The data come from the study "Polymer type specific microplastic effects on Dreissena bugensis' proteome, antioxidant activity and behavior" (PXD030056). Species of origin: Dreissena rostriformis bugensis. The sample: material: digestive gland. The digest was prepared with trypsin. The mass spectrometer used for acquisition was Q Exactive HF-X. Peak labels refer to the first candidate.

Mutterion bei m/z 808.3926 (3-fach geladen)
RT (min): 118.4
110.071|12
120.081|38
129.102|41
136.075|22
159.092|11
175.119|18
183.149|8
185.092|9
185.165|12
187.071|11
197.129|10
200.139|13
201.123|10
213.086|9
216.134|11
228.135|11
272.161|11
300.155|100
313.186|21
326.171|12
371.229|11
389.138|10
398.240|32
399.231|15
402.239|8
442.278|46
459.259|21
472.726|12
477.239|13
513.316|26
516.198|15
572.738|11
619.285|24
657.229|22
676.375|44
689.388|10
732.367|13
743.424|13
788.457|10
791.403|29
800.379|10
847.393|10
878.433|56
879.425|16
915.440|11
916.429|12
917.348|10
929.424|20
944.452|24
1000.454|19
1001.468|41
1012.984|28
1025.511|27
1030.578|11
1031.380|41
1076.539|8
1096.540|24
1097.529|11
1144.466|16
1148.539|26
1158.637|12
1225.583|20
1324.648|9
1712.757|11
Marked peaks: {"175.119": "y1", "442.278": "y4", "513.316": "y5", "676.375": "y6", "791.403": "y7", "878.433": "y8", "1025.511": "y9", "1096.540": "y10", "1225.583": "y11", "1324.648": "y12", "1712.757": "y15", "1012.984": "y18^2", "187.071": "b2", "300.155": "b3", "272.161": "a3", "185.092": "internal-PS", "197.129": "internal-VP", "216.134": "internal-SK", "313.186": "internal-PSK", "120.081": "imm F", "136.075": "imm Y"}
Peptide matches:
1) ADLVPSKPMC[Carbamidomethyl]VEAFSDYAPLGR (prob. 99%)
Modifications: carbamidomethylation on C10; Theoretical neutral mass: 2422.1661 Da; Bond coverage: 14 of 21; Precursor neutral mass: 2422.156 Da; Stretches of unproven order: A1-D2, P5-K7, P8-C10, P19-G21